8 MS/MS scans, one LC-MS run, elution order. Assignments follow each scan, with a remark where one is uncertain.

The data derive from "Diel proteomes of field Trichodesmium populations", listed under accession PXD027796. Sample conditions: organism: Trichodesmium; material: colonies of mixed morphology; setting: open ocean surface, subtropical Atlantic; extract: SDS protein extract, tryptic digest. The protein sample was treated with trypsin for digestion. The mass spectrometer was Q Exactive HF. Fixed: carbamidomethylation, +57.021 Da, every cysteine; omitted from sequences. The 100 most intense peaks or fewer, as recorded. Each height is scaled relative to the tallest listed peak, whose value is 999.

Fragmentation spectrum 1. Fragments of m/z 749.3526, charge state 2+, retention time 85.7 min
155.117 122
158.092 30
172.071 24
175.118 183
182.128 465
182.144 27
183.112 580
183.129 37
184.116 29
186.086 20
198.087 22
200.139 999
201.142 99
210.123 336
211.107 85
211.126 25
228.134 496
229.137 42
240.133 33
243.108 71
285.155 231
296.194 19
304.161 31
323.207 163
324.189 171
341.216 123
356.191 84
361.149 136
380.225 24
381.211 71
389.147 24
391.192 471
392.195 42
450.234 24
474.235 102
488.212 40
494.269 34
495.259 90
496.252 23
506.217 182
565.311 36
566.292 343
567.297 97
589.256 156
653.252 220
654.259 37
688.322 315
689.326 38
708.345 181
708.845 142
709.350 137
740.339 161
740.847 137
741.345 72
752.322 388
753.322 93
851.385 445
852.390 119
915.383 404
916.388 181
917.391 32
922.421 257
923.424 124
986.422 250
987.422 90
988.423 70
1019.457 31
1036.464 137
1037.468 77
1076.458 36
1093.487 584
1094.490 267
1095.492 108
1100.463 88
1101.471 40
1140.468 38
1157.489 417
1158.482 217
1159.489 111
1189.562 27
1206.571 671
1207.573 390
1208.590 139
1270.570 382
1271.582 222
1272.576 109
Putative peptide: QVLGNDYVM(ox)ASER
Probability: 99%
Labelled peaks:
y1-NH3: 158.09
internal-GN: 172.07
y1: 175.12
a2: 200.14
a2 iso1: 201.14
b2-H2O: 210.12
b2-NH3: 211.11
b2-H2O iso1: 211.13
b2: 228.13
b2 iso1: 229.14
internal-LGN: 285.16
y2: 304.16
b3-H2O: 323.21
b3-NH3: 324.19
b3: 341.22
b4-H2O: 380.23
b4-NH3: 381.21
y3: 391.19
y3 iso1: 392.20
b5-H2O: 494.27
b5-NH3: 495.26
precursor-H2O(2+): 740.34
precursor-H2O(2+) iso1: 740.85
precursor-H2O(2+) iso2: 741.35
y8-CH4SO: 922.42
y8-CH4SO iso1: 923.42
y8: 986.42
y8 iso1: 987.42
y8 iso2: 988.42
b9-NH3: 1019.46
y9-CH4SO: 1036.46
y9-CH4SO iso1: 1037.47
y10-CH4SO: 1093.49
y10-CH4SO iso1: 1094.49
y10-CH4SO iso2: 1095.49
y9: 1100.46
y9 iso1: 1101.47
y10-NH3: 1140.47
y10: 1157.49
y11-CH4SO: 1206.57
y11-CH4SO iso1: 1207.57
y11: 1270.57
y11 iso1: 1271.58
y11 iso2: 1272.58

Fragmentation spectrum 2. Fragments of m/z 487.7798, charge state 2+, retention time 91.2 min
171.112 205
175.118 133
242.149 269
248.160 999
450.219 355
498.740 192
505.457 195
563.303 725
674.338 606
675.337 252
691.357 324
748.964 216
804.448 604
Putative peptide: GLIQISDTK
Probability: 95%
Labelled peaks:
b2: 171.11
internal-IQ: 242.15
y2: 248.16
y4: 450.22
y5: 563.30
y6-NH3: 674.34
y6-NH3 iso1: 675.34
y6: 691.36
y7: 804.45

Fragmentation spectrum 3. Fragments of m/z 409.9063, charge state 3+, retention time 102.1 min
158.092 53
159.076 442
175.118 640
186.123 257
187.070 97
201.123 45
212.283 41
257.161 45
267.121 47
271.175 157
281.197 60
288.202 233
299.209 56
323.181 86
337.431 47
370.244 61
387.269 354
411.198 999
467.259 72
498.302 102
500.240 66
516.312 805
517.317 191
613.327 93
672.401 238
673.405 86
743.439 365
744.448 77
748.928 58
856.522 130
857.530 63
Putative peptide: DAGKIAGVEVLR
Probability: 99%
Labelled peaks:
y1-NH3: 158.09
a2: 159.08
y1: 175.12
internal-GK: 186.12
b2: 187.07
internal-AGK: 257.16
y2-NH3: 271.18
y2: 288.20
internal-GKI: 299.21
y3-NH3: 370.24
y3: 387.27
b5-H2O: 467.26
y4-H2O: 498.30
y4: 516.31
y4 iso1: 517.32
b7: 613.33
y6: 672.40
y6 iso1: 673.41
y7: 743.44
y7 iso1: 744.45
y8: 856.52
y8 iso1: 857.53

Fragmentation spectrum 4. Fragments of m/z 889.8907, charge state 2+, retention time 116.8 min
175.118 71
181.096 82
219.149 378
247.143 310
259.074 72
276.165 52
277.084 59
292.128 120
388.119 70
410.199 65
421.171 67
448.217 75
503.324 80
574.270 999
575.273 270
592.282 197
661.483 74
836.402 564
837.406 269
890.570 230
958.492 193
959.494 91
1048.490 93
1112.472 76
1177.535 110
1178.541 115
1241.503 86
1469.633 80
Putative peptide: unknown

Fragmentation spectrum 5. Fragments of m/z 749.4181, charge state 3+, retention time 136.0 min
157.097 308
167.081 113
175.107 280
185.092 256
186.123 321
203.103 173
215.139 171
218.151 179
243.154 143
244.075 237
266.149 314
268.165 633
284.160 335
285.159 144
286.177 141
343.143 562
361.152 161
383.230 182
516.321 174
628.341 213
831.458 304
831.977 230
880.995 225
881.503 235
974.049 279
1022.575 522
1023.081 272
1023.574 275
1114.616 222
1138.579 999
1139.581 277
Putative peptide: TTPSVVAYGKKEEQLVGQIAK
Probability: 90%
Labelled peaks:
a2: 175.11
b2-H2O: 185.09
b2: 203.10
y2: 218.15
internal-PSV-H2O: 266.15
internal-SVV-H2O: 268.17
internal-PSV: 284.16
internal-SVV: 286.18
internal-PSVV: 383.23
y5: 516.32
y15(2+): 831.46
y16(2+): 881.00
y16(2+) iso1: 881.50
y18(2+): 974.05
y19(2+): 1022.58
y19(2+) iso1: 1023.08
y19(2+) iso2: 1023.57
y10: 1114.62

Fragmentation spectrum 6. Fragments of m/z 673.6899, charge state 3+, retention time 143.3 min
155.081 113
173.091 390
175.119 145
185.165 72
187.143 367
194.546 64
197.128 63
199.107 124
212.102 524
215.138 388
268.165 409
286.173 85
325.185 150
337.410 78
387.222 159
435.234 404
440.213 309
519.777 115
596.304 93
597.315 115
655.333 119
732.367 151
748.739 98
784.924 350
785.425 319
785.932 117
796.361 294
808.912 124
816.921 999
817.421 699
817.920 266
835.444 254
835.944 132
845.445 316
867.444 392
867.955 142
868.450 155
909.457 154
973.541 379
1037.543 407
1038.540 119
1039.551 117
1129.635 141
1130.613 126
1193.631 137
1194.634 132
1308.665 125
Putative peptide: no peptide assigned

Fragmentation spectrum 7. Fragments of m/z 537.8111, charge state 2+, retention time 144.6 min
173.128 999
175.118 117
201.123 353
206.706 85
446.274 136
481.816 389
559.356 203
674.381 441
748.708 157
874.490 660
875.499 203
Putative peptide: SLSLDISAIR
Probability: 95%
Labelled peaks:
a2: 173.13
y1: 175.12
b2: 201.12
y4: 446.27
y5: 559.36
y6: 674.38
y8: 874.49
y8 iso1: 875.50

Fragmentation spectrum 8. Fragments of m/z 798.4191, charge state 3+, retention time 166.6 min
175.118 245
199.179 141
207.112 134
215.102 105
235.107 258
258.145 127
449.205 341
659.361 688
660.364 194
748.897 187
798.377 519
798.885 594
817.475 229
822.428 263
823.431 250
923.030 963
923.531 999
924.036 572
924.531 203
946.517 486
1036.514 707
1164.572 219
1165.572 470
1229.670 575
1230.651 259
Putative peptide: RFQQVYVDQPSVEDTISILR
Probability: 90%
Labelled peaks:
y1: 175.12
internal-VD: 215.10
b5: 659.36
b5 iso1: 660.36
y7: 817.48
b6: 822.43
b6 iso1: 823.43
y8: 946.52
b8: 1036.51
b9: 1164.57
y11: 1229.67